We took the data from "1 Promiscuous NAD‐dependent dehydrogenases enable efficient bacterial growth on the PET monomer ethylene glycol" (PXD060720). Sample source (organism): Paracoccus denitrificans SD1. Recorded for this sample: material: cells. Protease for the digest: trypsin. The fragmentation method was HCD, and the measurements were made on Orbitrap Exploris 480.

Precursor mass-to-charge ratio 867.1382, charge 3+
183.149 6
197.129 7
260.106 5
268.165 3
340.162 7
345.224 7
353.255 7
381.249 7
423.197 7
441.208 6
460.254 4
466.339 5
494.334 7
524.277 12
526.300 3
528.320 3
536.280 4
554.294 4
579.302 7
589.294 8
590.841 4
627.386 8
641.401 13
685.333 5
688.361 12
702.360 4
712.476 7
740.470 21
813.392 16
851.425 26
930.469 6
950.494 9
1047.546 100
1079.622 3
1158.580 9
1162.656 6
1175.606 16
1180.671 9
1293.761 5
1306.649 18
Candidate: LGPILFVPGANTLMQPVYVEDVAR
Estimated probability: 99%
PTMs: none
Formula: C120H191N29O33S
Calculated monoisotopic mass: 2598.3880 Da
Explained intensity: 86%
Assigned peaks: 197.13 -> int VP; 260.11 -> int MQ; 268.17 -> b3; 340.16 -> int PGAN; 345.22 -> y3; 353.26 -> a4; 381.25 -> b4; 441.21 -> int PGANT; 460.25 -> y4; 466.34 -> a5; 494.33 -> b5; 524.28 -> y9++; 554.29 -> int PGANTL; 579.30 -> y10-H2O++; 589.29 -> y5; 641.40 -> b6; 688.36 -> y6; 712.48 -> a7; 740.47 -> b7; 851.43 -> y7; 930.47 -> y17++; 950.49 -> y8; 1047.55 -> y9; 1079.62 -> b11; 1158.58 -> y10-NH3; 1162.66 -> b12-H2O; 1175.61 -> y10; 1180.67 -> b12; 1293.76 -> b13; 1306.65 -> y11